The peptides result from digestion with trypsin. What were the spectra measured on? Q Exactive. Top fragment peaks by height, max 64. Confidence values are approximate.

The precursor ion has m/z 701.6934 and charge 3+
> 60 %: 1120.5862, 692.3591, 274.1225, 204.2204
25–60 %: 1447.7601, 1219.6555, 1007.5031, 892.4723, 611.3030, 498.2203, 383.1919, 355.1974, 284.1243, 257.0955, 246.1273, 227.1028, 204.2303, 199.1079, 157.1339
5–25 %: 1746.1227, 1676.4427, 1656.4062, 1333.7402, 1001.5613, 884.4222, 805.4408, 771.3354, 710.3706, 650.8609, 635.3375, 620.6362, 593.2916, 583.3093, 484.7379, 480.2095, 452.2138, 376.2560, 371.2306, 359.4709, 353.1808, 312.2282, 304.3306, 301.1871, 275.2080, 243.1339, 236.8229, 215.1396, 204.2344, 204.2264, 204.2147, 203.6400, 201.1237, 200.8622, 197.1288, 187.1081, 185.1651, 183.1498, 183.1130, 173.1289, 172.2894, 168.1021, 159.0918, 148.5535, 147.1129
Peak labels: 147.1129 [y1], 275.2080 [y2], 376.2560 [y3], 635.3375 [y6], 692.3591 [y7], 805.4408 [y8], 892.4723 [y9], 1007.5031 [y10], 1120.5862 [y11], 1219.6555 [y12], 1447.7601 [y14], 274.1225 [b2], 771.3354 [b7], 884.4222 [b8], 246.1273 [a2], 284.1243 [internal PEG], 383.1919 [internal PEGV], 498.2203 [internal PEGVD], 611.3030 [internal PEGVDI]
Possible peptides: {"IC(+57.02)PEGVDIVLDSLGGSDTKK": 0.99}
Modifications: carbamidomethylation on C2
Monoisotopic mass: 2102.0565 Da
Intensity explained: 49%
Cleavages seen: 13 of 19
Neutral mass: 2102.058 Da
Stretches of unproven order: I1-C2, P3-V6, G15-D17